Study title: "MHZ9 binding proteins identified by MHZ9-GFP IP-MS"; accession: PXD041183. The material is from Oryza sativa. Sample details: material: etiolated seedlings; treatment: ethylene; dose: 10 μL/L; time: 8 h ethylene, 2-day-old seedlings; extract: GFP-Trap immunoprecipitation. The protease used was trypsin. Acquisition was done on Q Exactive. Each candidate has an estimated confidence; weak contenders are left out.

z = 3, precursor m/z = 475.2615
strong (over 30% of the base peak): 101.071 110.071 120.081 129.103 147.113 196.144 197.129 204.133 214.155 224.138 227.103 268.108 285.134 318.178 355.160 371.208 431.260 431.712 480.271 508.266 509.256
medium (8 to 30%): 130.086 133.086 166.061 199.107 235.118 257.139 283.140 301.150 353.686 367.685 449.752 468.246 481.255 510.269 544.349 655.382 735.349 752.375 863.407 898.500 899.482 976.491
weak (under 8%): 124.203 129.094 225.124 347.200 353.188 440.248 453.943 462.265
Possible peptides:
1) QLFHPEQLINGK, 99%
Theoretical neutral mass: 1422.7619 Da
Precursor error: +0.5 ppm
Share of listed intensity explained: 77%
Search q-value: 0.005
Residues the ladder does not order: Q1-H4, P5-E6
Annotated peaks:
immonium H	110.07
y3	318.18
int FH	285.13
immonium F	120.08
y2	204.13
y1-H2O	129.10
b4-NH3	509.26
int PEQ	355.16
b7-H2O++	431.71
b2-H2O	224.14
y4	431.26
b4-H2O	508.27
a1	101.07
y1	147.11
b3-H2O	371.21
int PE	227.10
a2	214.16
y8	898.50
int PE-CO	199.11
int PEQL	468.25
int FH-CO	257.14
y8++	449.75
b8-NH3	976.49
y1-NH3	130.09
b7-NH3	863.41
y3-NH3	301.15
y6-NH3	655.38
b6-NH3	735.35
y5	544.35
int HP	235.12
b6	752.38
b6-H2O++	367.69
b2-NH3	225.12